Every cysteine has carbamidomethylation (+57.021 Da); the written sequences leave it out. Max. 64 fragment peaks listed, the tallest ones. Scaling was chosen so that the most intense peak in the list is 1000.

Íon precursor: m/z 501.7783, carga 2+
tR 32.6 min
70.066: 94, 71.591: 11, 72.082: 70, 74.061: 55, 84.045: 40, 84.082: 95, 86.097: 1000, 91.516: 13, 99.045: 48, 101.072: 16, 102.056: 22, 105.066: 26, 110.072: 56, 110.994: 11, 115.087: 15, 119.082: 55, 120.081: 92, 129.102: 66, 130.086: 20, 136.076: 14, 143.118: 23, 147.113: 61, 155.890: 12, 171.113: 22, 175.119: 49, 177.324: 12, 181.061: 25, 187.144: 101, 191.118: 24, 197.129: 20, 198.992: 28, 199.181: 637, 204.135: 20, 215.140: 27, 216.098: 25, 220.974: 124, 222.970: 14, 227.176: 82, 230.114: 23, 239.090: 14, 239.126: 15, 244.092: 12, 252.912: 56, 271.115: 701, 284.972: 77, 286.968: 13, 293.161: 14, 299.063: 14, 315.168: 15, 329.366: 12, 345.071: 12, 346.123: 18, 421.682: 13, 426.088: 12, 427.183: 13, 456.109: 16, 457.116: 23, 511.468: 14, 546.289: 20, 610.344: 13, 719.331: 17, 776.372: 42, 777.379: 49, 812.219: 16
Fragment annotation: 147.113 y1, 204.135 y2, 546.289 y5, 776.372 y7, 227.176 b2, 129.102 y1-H2O, 130.086 y1-NH3, 315.168 y3-NH3, 199.181 a2, 187.144 int(IT-CO), 197.129 int(IT-H2O), 215.140 int(IT), 346.123 int(TED), 72.082 immonium V, 74.061 immonium T, 84.045 immonium E-H2O, 84.082 immonium K-NH3, 86.097 immonium L/I, 101.072 immonium Q, 102.056 immonium E
Peptide call: LITEDVQGK
Reliability: possible, 55%
Other candidates: something unlisted [possible, 45%]
Neutral mass: 1001.542 Da

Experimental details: The sample analysed here came from Homo sapiens. Conditions of this sample: strain: COLO320. Fragmentation: HCD.